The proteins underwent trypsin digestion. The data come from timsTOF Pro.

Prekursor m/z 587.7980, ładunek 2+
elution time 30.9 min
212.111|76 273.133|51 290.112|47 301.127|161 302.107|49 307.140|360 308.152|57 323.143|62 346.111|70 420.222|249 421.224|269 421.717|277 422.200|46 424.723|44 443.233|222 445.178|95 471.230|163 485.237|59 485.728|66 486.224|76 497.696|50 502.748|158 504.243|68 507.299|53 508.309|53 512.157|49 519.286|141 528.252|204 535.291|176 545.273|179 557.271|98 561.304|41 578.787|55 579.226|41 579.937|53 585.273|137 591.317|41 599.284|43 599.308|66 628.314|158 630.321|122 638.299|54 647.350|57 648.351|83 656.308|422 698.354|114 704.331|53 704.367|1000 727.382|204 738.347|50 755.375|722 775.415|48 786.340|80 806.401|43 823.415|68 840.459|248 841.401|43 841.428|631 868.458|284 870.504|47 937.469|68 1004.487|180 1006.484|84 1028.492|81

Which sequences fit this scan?
GLYHGQVLC(cam)K
Match confidence: 0.99
Other possibilities: none

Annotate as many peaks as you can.
mz,ion
273.133,internal YH-CO
290.112,y2-NH3
301.127,internal YH
307.140,y2
323.143,internal HGQ
420.222,y3
443.233,a4
471.230,b4
502.748,y8++
519.286,y4
528.252,b5
628.314,a6
630.321,y5-NH3
638.299,b6-H2O
647.350,y5
656.308,b6
704.367,y6
727.382,a7
738.347,b7-NH3
755.375,b7
840.459,a8
841.428,y7
868.458,b8
1004.487,y8
1028.492,b9

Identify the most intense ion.
m/z 704.367, ion y6, the last 6 residues (GQVLCK), charge 1+.